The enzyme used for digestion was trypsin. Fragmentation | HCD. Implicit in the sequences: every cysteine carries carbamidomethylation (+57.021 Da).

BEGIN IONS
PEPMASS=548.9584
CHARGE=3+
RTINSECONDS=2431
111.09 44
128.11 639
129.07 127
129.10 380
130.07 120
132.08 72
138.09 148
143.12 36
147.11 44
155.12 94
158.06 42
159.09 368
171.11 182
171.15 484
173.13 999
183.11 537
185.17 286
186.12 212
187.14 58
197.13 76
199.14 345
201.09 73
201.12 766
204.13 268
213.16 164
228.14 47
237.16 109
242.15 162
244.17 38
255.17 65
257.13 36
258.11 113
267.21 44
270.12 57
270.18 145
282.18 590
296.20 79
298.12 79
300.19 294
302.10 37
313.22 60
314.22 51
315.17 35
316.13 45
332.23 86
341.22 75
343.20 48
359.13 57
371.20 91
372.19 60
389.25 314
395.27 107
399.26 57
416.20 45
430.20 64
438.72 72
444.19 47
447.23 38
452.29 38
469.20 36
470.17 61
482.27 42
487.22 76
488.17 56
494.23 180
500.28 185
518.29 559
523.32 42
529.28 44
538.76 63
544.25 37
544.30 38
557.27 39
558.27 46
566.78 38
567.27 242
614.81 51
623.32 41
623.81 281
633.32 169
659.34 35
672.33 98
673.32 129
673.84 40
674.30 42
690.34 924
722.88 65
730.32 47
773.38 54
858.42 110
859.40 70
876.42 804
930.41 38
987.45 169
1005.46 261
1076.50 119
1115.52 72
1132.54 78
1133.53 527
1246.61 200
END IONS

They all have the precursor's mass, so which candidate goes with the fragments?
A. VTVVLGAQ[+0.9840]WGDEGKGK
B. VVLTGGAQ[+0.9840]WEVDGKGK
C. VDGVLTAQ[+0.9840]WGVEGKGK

(A)

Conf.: 0.99
Assignments: 147.11 (y1+); 204.13 (y2+); 332.23 (y3+); 389.25 (y4+); 518.29 (y5+); 633.32 (y6+); 690.34 (y7+); 876.42 (y8+); 438.72 (y8++); 1005.46 (y9+); 1076.50 (y10+); 538.76 (y10++); 1133.53 (y11+); 567.27 (y11++); 1246.61 (y12+); 623.81 (y12++); 722.88 (y14++); 201.12 (b2+); 300.19 (b3+); 399.26 (b4+); 129.10 (y1-H2O+); 186.12 (y2-H2O+); 314.22 (y3-H2O+); 500.28 (y5-H2O+); 672.33 (y7-H2O+); 673.32 (y7-NH3+); 858.42 (y8-H2O+); 859.40 (y8-NH3+); 430.20 (y8-NH3++); 987.45 (y9-H2O+); 494.23 (y9-H2O++); 1115.52 (y11-H2O+); 558.27 (y11-H2O++); 614.81 (y12-H2O++); 183.11 (b2-H2O+); 282.18 (b3-H2O+); 173.13 (a2+); 129.07 (internal GA); 143.12 (internal LG-CO); 171.11 (internal LG); 171.15 (internal VV-CO); 185.17 (internal VL-CO); 199.14 (internal VV); 201.09 (internal AQ[+0.9840]); 213.16 (internal VL); 242.15 (internal LGA); 258.11 (internal GAQ[+0.9840]); 270.18 (internal VLG); 302.10 (internal GDE); 315.17 (internal EGK); 316.13 (internal Q[+0.9840]W); 341.22 (internal VLGA); 371.20 (internal LGAQ[+0.9840]); 444.19 (internal GAQ[+0.9840]W); 159.09 (imm W)